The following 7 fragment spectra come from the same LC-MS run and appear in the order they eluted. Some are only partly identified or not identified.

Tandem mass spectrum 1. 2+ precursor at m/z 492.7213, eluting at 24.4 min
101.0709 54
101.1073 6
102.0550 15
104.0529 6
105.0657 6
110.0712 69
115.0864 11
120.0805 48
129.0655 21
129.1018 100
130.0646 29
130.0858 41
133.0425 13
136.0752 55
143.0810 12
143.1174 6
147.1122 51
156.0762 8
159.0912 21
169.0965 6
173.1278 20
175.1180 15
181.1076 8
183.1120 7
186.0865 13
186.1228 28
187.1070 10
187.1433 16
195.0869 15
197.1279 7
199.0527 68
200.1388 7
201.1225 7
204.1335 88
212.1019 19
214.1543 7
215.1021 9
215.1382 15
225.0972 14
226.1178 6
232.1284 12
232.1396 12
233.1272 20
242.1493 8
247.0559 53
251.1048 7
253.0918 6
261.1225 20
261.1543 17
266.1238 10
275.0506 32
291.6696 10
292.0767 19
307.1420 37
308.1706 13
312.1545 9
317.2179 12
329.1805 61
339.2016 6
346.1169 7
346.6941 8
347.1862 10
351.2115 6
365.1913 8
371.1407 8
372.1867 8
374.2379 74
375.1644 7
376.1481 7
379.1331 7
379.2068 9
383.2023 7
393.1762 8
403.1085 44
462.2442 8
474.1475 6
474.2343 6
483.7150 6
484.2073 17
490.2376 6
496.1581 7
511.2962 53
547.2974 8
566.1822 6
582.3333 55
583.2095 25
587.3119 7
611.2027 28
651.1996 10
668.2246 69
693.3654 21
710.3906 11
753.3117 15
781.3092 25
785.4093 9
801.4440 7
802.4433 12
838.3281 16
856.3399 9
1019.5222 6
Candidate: C[+39.9949]MQAHGIGK (moderate)
Marked peaks: 129.1018 [y(1)-H2O], 204.1335 [y(2)], 374.2379 [y(4)], 668.2246 [b(6)], 110.0712 [immonium H], 582.3333 [y(6)], 101.0709 [immonium Q], 247.0559 [a(2)], 511.2962 [y(5)], 147.1122 [y(1)], 403.1085 [b(3)], 130.0858 [y(1)-NH3], 275.0506 [b(2)], 611.2027 [b(5)], 186.1228 [y(2)-H2O], 583.2095 [a(5)], 781.3092 [b(7)], 693.3654 [y(7)-NH3], 484.2073 [p-NH3++], 838.3281 [b(8)], 195.0869 [internal-HG], 753.3117 [a(7)], 308.1706 [internal-HGI], 317.2179 [y(3)], 710.3906 [y(7)], 347.1862 [y(7)-NH3++], 266.1238 [internal-AHG], 187.1070 [y(2)-NH3], 651.1996 [b(6)-NH3], 291.6696 [y(6)++], 379.2068 [internal-AHGI], 365.1913 [internal-HGIG], 104.0529 [immonium M], 483.7150 [p-H2O++], 474.1475 [b(4)], 101.1073 [immonium K]

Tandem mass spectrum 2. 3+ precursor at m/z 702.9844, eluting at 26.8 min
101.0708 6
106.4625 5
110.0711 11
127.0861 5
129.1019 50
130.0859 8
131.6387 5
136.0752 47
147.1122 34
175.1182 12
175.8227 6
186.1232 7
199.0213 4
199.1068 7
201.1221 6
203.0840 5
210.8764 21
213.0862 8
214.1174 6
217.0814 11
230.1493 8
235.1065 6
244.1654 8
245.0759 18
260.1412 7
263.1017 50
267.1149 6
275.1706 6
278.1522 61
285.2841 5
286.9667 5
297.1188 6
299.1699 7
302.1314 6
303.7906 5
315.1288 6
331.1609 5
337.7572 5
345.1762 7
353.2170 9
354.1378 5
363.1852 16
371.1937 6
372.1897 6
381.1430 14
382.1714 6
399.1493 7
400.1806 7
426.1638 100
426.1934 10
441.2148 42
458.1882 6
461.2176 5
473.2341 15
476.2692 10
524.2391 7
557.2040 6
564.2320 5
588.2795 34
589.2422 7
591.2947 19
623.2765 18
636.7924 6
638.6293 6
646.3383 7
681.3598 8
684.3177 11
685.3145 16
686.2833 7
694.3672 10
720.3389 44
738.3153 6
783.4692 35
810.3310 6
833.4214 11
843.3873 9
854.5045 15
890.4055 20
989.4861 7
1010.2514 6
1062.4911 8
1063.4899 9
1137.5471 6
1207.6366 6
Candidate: TKDGAPDTGSNDNIEDLSEK picked at isotope +1 (high); or TKDGAPDTGSN[+0.9840]DNIEDLSEK (very low)
Either deamidation, or the instrument picked a heavier isotope.
Cleavages seen: 12 of 19
Marked peaks for the first candidate: 129.1019 [y(1)-H2O], 720.3389 [y(6)], 147.1122 [y(1)], 591.2947 [y(5)], 623.2765 [y(11)-H2O++], 685.3145 [b(7)], 363.1852 [y(3)], 473.2341 [b(5)], 833.4214 [y(7)], 476.2692 [y(4)], 1063.4899 [y(9) M+1], 843.3873 [b(9)], 1062.4911 [y(9)], 230.1493 [b(2)], 130.0859 [y(1)-NH3], 345.1762 [b(3)], 458.1882 [internal-PDTGS], 372.1897 [internal-KDGA]

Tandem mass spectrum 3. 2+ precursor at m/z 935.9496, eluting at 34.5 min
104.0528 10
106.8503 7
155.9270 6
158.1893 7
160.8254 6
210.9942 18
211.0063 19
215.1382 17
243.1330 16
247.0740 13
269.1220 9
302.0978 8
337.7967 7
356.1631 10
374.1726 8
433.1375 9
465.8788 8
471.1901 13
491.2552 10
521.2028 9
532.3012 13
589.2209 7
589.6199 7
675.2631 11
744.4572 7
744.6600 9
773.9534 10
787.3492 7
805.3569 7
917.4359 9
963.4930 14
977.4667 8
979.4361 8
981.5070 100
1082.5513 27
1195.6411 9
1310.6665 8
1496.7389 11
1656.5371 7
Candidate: ELMDADLTPGSHAGQTVK picked at isotope +1 (high)
Cleavages seen: 7 of 17
Marked peaks: 981.5070 [y(10)], 1082.5513 [y(11)], 215.1382 [a(2)], 243.1330 [b(2)], 963.4930 [y(10)-H2O], 471.1901 [b(4)-H2O], 247.0740 [internal-MD], 532.3012 [y(5)], 1496.7389 [y(15)], 675.2631 [b(6)], 104.0528 [immonium M], 491.2552 [y(10)++], 356.1631 [b(3)-H2O], 1195.6411 [y(12)], 433.1375 [internal-MDAD], 1310.6665 [y(13)], 302.0978 [internal-DAD], 374.1726 [b(3)]

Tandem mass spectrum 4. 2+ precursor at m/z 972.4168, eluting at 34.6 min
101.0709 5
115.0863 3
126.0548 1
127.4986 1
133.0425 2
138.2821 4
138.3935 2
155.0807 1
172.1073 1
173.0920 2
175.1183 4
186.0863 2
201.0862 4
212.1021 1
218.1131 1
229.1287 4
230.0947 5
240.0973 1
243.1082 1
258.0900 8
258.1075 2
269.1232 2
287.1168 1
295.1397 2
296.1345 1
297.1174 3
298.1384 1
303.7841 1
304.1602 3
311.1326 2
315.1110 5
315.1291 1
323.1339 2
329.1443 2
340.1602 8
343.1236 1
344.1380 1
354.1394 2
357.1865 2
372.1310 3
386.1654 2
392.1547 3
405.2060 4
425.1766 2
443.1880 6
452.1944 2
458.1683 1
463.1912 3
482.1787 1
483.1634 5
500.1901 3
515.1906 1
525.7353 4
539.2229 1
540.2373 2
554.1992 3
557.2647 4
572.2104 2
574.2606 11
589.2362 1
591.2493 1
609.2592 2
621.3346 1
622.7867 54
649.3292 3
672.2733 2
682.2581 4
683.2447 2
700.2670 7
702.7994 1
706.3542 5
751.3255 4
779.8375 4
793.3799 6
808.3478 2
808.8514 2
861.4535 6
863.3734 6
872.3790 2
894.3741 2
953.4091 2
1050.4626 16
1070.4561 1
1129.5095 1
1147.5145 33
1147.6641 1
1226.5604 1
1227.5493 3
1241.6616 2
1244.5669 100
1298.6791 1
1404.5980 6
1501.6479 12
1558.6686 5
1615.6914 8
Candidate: AEQGGPC[+57.0215]PPPC[+57.0215]SGPFTER (moderate)
Marked peaks: 1244.5669 [y(11)], 622.7867 [y(11)++], 1147.5145 [y(10)], 1050.4626 [y(9)], 1501.6479 [y(13)], 574.2606 [y(10)++], 258.0900 [internal-PC[+57.0215]], 1615.6914 [y(15)], 340.1602 [internal-QGGP], 700.2670 [b(7)], 863.3734 [y(16)-H2O++], 443.1880 [b(5)], 793.3799 [y(7)], 1404.5980 [y(12)], 101.0709 [immonium Q], 706.3542 [y(6)], 1558.6686 [y(14)], 315.1110 [internal-GPC[+57.0215]], 230.0947 [internal-PC[+57.0215]-CO], 201.0862 [b(2)], 175.1183 [y(1)], 751.3255 [y(13)++], 405.2060 [y(3)], 682.2581 [b(7)-H2O], 779.8375 [y(14)++], 525.7353 [y(9)++], 649.3292 [y(5)], 372.1310 [internal-GGPC[+57.0215]], 304.1602 [y(2)], 297.1174 [internal-EQG-H2O], 1227.5493 [y(11)-NH3], 133.0425 [immonium C(cam)], 452.1944 [internal-PC[+57.0215]PP], 953.4091 [y(8)], 329.1443 [b(3)], 683.2447 [b(7)-NH3], 173.0920 [a(2)], 186.0863 [internal-QG], 808.8514 [y(15)++ M+1], 311.1326 [b(3)-H2O], 872.3790 [y(16)++], 540.2373 [b(6)], 425.1766 [b(5)-H2O], 672.2733 [a(7)], 258.1075 [internal-EQ], 808.3478 [y(15)++], 894.3741 [b(9)], 386.1654 [b(4)], 243.1082 [internal-QGG], 1226.5604 [y(11)-H2O], 702.7994 [y(12)++], 315.1291 [internal-EQG], 240.0973 [internal-EQ-H2O], 212.1021 [internal-GGP], 155.0807 [internal-GP], 1129.5095 [y(10)-H2O], 539.2229 [internal-PPPC[+57.0215]S]

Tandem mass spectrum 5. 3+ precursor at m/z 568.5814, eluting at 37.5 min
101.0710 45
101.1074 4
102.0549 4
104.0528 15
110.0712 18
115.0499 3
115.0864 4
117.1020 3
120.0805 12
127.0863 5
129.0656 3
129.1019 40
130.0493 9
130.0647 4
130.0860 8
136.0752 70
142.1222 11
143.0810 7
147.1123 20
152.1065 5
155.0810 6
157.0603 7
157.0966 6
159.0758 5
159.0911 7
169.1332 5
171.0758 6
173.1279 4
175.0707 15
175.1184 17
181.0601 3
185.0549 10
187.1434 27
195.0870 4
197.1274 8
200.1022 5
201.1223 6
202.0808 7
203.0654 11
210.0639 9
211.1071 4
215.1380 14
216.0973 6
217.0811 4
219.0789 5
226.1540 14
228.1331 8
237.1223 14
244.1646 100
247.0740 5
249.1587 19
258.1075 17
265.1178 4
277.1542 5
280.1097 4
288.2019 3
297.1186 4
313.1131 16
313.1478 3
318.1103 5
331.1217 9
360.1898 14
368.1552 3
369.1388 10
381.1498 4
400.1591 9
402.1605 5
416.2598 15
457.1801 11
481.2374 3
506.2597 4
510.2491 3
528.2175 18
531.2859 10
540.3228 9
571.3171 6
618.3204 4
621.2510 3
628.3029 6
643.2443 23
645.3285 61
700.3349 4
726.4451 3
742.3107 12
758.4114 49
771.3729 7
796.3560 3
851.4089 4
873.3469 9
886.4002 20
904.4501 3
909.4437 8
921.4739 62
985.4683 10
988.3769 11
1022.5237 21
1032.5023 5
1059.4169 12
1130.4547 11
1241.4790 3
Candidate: DSQAADMVDAGHFDPK (very high)
Cleavages seen: 10 of 15
Termini: one end was not made by the enzyme
Marked peaks: 244.1646 [y(2)], 101.0710 [immonium Q], 129.1019 [y(1)-H2O], 886.4002 [y(8)], 147.1123 [y(1)], 110.0712 [immonium H], 258.1075 [internal-AAD], 313.1131 [b(3)-H2O], 175.0707 [a(2)], 104.0528 [immonium M], 226.1540 [y(2)-H2O], 120.0805 [immonium F], 203.0654 [b(2)], 457.1801 [internal-GHFD], 185.0549 [b(2)-H2O], 985.4683 [y(9)], 400.1591 [internal-HFD], 331.1217 [b(3)], 130.0860 [y(1)-NH3], 771.3729 [y(7)], 402.1605 [b(4)], 318.1103 [internal-ADM], 700.3349 [y(6)], 381.1498 [internal-DAGH], 506.2597 [y(4)], 101.1074 [immonium K]

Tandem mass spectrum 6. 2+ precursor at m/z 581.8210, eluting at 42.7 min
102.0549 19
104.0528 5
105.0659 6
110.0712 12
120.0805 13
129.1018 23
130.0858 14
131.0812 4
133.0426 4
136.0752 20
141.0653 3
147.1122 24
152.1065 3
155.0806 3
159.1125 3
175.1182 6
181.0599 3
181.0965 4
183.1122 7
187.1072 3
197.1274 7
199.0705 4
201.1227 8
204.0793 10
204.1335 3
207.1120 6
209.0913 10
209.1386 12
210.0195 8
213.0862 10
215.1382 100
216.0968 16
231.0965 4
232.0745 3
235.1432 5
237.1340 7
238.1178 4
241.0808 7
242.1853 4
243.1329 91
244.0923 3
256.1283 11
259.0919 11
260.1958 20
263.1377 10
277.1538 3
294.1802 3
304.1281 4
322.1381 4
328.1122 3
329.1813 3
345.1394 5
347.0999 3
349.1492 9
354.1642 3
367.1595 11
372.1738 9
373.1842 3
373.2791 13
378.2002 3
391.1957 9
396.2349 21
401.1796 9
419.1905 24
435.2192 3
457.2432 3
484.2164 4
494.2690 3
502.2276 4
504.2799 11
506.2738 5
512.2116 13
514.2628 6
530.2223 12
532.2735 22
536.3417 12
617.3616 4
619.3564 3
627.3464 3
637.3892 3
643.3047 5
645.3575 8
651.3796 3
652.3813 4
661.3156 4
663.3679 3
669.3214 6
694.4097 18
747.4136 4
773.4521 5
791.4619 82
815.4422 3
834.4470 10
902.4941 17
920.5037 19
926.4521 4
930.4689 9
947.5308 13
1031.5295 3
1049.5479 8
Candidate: LEEPGTYILK (very high)
Cleavages seen: 9 of 9
Termini: one end was not made by the enzyme
Marked peaks: 215.1382 [a(2)], 243.1329 [b(2)], 791.4619 [y(7)], 147.1122 [y(1)], 419.1905 [internal-PGTY], 129.1018 [y(1)-H2O], 532.2735 [internal-PGTYI], 396.2349 [y(7)++], 260.1958 [y(2)], 136.0752 [immonium Y], 102.0549 [immonium E], 920.5037 [y(8)], 694.4097 [y(6)], 902.4941 [y(8)-H2O], 130.0858 [y(1)-NH3], 373.2791 [y(3)], 536.3417 [y(4)], 256.1283 [internal-PGT], 259.0919 [internal-EE], 372.1738 [b(3)], 1049.5479 [y(9)], 645.3575 [internal-PGTYIL], 241.0808 [internal-EE-H2O], 773.4521 [y(7)-H2O], 238.1178 [internal-PGT-H2O], 304.1281 [internal-GTY-H2O], 231.0965 [internal-EE-CO], 322.1381 [internal-GTY], 242.1853 [y(2)-H2O], 435.2192 [internal-GTYI], 354.1642 [b(3)-H2O], 378.2002 [internal-TYI], 277.1538 [internal-YI], 637.3892 [y(5)], 1031.5295 [y(9)-H2O], 155.0806 [internal-PG]

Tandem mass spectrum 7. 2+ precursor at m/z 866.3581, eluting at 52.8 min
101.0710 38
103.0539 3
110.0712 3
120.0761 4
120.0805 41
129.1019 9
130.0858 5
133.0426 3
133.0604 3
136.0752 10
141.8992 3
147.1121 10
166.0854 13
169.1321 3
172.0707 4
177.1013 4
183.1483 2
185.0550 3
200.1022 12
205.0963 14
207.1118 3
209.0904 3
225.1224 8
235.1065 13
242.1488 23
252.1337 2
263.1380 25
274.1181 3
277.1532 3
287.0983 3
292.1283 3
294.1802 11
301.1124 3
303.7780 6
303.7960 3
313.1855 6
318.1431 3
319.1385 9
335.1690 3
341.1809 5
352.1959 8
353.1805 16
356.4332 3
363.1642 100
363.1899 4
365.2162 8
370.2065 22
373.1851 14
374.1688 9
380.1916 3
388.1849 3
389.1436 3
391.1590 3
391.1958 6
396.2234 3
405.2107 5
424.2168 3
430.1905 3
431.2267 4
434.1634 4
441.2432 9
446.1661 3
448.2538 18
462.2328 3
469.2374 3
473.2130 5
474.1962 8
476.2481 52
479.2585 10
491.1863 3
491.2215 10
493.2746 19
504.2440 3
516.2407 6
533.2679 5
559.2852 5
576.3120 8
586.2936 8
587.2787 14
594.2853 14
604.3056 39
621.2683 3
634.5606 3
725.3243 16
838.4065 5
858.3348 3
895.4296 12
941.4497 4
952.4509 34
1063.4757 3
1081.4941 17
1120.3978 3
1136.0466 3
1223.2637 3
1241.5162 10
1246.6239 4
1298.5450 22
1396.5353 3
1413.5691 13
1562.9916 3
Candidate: FGNN[+0.9840]GC[+57.0215]EGGLMDNAFK (very high)
Cleavages seen: 14 of 15
Marked peaks: 120.0805 [immonium F], 952.4509 [y(9)], 1298.5450 [y(12)], 1081.4941 [y(10)], 725.3243 [y(6)], 205.0963 [b(2)], 594.2853 [y(5)], 1413.5691 [y(13)], 895.4296 [y(8)], 294.1802 [y(2)], 1241.5162 [y(11)], 147.1121 [y(1)], 479.2585 [y(4)], 129.1019 [y(1)-H2O], 319.1385 [b(3)], 474.1962 [internal-LMDN], 365.2162 [y(3)], 838.4065 [y(7)], 130.0858 [y(1)-NH3], 434.1634 [b(4)], 177.1013 [a(2)], 133.0426 [immonium C(cam)], 621.2683 [y(11)++], 462.2328 [y(4)-NH3], 1063.4757 [y(10)-H2O], 287.0983 [internal-GNN[+0.9840]], 301.1124 [internal-DNA], 491.1863 [b(5)], 1396.5353 [y(13)-NH3], 277.1532 [y(2)-NH3]

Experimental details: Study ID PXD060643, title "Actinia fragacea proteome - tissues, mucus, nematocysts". The material is from Actinia fragacea. Sample details: extract: SDT buffer protein extract, trypsin digest. The peptides come from proteins digested with trypsin. Note that the data were acquired on Q Exactive HF with HCD fragmentation.